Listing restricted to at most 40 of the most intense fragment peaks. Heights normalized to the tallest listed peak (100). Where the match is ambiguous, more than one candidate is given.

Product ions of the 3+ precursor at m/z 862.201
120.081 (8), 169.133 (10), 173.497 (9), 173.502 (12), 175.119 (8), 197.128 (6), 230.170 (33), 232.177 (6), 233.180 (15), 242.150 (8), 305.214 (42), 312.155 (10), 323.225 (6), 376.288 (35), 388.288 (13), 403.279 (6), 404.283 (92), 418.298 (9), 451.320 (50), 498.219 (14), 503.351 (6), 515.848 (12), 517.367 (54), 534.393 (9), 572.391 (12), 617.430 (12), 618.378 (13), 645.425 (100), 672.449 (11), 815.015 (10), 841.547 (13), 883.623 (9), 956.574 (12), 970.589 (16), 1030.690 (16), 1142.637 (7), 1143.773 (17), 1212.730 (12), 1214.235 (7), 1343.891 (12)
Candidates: {"[+304.2071]-VLQPVDGEVSILFK[+304.2071]K[+304.2071]": "99%"}
Mods: a TMTpro tag on the N-terminus, a TMTpro tag on K14 and a TMTpro tag on K15 | Formula: C102[13C]21H205N21[15N]6O31 | Calculated monoisotopic mass: 2583.5821 Da | Cleavages seen: 11 of 14 | Protein: CD166 antigen (Alcam, O35112) | Position in protein: 176-190 | Protein's organism: Rattus norvegicus | Order taken from the database: P4-V5, G7-E8, S10-I11
Marked peaks: 451.320 -> y1; 883.623 -> y2; 1030.690 -> y3; 515.848 -> y3^2; 1143.773 -> y4; 572.391 -> y4^2; 1343.891 -> y6; 672.449 -> y6^2; 815.015 -> y9^2; 970.589 -> y12^2; 404.283 -> b1; 517.367 -> b2; 645.425 -> b3; 841.547 -> b5; 956.574 -> b6; 1142.637 -> b8; 376.288 -> a1; 617.430 -> a3; 169.133 -> int(PV-28); 197.128 -> int(PV); 242.150 -> int(LQ); 312.155 -> int(PVD); 498.219 -> int(PVDGE); 120.081 -> imm(F); 305.214 -> cleaved tag

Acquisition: The specimen is from Rattus norvegicus. Sample details: material: whole brain. Proteins were subjected to digestion with trypsin. Instrument: Orbitrap Fusion, HCD.